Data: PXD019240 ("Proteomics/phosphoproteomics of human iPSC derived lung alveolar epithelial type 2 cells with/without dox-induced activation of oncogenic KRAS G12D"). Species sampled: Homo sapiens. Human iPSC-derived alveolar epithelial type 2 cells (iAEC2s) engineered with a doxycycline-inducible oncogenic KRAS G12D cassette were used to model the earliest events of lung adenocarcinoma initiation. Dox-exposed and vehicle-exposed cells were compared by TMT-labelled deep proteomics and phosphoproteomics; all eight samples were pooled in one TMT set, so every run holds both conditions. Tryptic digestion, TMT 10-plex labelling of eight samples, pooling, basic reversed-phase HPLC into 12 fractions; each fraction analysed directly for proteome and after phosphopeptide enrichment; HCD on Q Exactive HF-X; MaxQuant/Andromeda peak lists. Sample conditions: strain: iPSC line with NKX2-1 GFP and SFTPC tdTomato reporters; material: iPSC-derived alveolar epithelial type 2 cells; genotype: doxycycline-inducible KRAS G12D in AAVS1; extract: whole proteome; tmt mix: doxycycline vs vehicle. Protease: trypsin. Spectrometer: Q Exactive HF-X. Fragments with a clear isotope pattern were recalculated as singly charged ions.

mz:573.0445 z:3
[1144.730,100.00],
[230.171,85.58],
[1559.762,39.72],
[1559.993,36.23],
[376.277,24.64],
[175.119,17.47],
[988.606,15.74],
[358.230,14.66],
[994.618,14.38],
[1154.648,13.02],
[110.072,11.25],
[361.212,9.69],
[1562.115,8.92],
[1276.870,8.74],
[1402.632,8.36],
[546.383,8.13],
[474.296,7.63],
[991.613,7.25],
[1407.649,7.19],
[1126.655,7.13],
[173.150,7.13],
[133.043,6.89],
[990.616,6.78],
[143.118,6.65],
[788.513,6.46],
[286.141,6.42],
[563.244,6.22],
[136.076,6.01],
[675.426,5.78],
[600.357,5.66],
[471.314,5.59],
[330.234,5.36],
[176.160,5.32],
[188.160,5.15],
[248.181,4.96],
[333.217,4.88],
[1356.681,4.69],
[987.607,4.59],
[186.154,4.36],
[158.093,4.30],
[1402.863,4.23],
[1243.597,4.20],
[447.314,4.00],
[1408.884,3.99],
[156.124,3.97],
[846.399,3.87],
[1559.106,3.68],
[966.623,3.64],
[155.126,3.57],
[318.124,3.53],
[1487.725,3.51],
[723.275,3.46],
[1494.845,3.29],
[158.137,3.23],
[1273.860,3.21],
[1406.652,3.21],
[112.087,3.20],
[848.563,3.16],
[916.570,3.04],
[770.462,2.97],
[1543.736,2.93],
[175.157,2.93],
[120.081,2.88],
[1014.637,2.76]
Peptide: GIDLLK[+229.1629]K[+229.1629]DK[+229.1629]
Estimated confidence: very low, 15%
Other possibilities: [+229.1629]-TLK[+229.1629]ADALLGK[+229.1629] [very low, 10%]
Observed mass: 1716.112 Da
Identified fragments (top candidate):
  230.171 whole tag
  376.277 y1
  143.118 a2
  286.141 b3
  848.563 y3